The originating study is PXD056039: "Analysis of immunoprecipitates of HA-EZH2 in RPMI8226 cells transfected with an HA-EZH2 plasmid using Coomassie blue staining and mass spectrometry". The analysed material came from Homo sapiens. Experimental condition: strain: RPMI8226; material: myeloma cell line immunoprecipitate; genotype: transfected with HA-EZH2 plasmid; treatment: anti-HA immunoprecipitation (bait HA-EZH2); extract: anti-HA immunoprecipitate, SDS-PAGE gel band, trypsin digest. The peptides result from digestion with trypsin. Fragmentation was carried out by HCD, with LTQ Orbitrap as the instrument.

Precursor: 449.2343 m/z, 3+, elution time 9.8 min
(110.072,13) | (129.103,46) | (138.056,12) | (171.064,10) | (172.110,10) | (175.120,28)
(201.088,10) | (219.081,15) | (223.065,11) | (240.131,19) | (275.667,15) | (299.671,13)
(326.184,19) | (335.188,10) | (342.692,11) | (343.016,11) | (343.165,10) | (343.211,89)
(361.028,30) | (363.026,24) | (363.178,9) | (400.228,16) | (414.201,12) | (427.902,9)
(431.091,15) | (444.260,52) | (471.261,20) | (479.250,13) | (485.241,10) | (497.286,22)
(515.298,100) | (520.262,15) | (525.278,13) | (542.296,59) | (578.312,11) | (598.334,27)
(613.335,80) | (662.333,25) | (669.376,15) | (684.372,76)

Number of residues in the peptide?
Peptide length = 14 residues.

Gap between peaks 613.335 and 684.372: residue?
Measured gap 71.037 versus residue mass 71.037: a match to alanine (A).

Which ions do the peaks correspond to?
172.110 (y3 2+), 175.120 (y1), 201.088 (int(AE)), 219.081 (int(AM(ox))), 326.184 (y3-NH3), 342.692 (b8 2+), 343.165 (int(AEAA)), 343.211 (y3), 427.902 (prec-CH4SO 3+), 444.260 (y4), 471.261 (b5), 497.286 (y5-H2O), 515.298 (y5), 542.296 (b6), 598.334 (y6-CH4SO), 613.335 (b7), 662.333 (y6), 669.376 (y7-CH4SO), 684.372 (b8)

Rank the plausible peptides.
1. KAEAAAAAM(ox)ATPAR (99%)

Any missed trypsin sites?
missed=1; after K1.

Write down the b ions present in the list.
b5, b6, b7 and b8.